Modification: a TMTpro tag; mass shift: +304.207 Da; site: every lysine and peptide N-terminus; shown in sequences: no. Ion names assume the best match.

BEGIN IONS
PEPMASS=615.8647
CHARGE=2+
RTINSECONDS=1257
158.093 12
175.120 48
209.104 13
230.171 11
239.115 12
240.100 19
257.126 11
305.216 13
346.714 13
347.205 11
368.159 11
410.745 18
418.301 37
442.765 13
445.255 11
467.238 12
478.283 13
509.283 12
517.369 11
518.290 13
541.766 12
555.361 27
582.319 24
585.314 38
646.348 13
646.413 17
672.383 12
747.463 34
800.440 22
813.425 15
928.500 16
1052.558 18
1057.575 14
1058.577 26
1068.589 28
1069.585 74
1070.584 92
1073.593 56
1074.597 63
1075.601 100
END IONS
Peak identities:
y_1	175.120
y_3	347.205
y_5	585.314
y_7	813.425
b_1	418.301
b_2	517.369
b_3	646.413
b_4	747.463
b_5++	442.765
b_6++	478.283
y_1-NH3	158.093
y_4-NH3	467.238
int(ETH)	368.159
tag ion	305.216
Best candidate: LVETHATR - 99%
Elemental formula: C47[13C]7H92N14[15N]2O16 | Theoretical neutral mass: 1229.7053 Da | Mass error: +7.8 ppm | Source protein: Amyloid beta precursor like protein 1 (Aplp1, Q03157) | Position in protein: 376-383 | Measured neutral mass: 1229.715 Da | Order taken from the database: none

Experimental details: Species of origin: Mus musculus. Experimental condition: run type: fraction series; material: cerebellum; fraction: 64. The enzyme used for digestion was trypsin. Instrument used: Orbitrap Exploris 480. Fragmentation used: HCD.